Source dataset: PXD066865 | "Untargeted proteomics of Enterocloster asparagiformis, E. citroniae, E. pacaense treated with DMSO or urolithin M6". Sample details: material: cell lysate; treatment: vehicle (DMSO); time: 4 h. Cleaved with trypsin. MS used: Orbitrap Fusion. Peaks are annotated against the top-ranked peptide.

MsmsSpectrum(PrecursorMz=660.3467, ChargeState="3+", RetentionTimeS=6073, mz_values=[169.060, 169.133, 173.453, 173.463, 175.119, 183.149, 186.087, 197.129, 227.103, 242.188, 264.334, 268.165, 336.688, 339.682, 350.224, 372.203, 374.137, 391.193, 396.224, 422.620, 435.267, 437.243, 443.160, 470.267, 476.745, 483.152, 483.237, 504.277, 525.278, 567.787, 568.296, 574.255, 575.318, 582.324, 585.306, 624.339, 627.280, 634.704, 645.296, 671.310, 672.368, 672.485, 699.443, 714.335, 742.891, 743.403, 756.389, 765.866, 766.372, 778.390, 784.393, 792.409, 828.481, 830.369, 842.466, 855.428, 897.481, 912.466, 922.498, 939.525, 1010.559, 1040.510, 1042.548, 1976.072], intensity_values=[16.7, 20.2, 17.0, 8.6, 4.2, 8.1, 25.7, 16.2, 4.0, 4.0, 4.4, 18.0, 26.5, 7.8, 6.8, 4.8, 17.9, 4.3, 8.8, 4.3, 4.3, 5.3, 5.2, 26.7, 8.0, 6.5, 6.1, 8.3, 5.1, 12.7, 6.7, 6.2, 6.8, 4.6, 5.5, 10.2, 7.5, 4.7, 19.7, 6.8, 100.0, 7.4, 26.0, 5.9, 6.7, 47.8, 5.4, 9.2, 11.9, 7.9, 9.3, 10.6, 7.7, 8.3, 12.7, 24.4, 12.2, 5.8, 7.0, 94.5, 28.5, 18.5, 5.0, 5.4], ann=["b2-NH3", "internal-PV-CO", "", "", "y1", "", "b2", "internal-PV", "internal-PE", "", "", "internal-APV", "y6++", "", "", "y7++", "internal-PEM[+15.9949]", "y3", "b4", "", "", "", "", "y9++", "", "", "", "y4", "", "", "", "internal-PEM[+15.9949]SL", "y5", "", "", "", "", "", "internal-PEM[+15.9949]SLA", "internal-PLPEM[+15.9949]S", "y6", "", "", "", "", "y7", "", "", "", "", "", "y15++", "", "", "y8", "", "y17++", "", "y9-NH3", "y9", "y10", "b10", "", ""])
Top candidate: GQPLPEM[+15.9949]SLAPVAPALSER
Probability: 0.99
PTMs: oxidation on M7 | Elemental formula: C86H143N23O28S | Calculated monoisotopic mass: 1978.0194 Da | Precursor mass error: -0.6 ppm | Measured neutral mass: 1978.018 Da | Stretches of unproven order: G1-Q2, P3-L4, P5-L9, S17-E18